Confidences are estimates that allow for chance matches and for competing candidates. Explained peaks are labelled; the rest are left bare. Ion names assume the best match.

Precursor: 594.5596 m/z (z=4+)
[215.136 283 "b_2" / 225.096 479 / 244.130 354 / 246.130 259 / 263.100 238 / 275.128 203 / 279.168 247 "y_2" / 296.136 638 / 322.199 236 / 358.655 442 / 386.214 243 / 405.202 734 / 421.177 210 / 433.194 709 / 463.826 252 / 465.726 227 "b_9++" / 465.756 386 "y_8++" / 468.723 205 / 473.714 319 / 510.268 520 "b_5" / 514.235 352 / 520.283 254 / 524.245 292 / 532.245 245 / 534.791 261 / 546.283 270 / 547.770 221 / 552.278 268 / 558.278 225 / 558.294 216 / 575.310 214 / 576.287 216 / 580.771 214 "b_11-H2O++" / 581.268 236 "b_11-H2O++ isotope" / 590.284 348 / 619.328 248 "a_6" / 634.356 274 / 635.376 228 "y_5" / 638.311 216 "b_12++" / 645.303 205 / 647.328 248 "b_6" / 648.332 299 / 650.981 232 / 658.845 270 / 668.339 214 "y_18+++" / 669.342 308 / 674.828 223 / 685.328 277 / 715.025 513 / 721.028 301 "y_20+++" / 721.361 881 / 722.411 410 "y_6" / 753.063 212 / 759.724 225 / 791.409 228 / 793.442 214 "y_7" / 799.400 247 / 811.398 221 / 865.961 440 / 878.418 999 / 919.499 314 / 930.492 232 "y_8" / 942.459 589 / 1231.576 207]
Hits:
1) TLASHHPADFTPAVHASLDKFL: 50%
2) TLASHHPADFTPAVHASLDKFI: 50%

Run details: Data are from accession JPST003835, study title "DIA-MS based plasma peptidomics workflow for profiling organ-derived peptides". Sample source (organism): Mus musculus. Recorded for this sample: material: plasma; extract: endogenous peptide extract. These are peptides measured without any protease digest. Instrument for these spectra: timsTOF HT.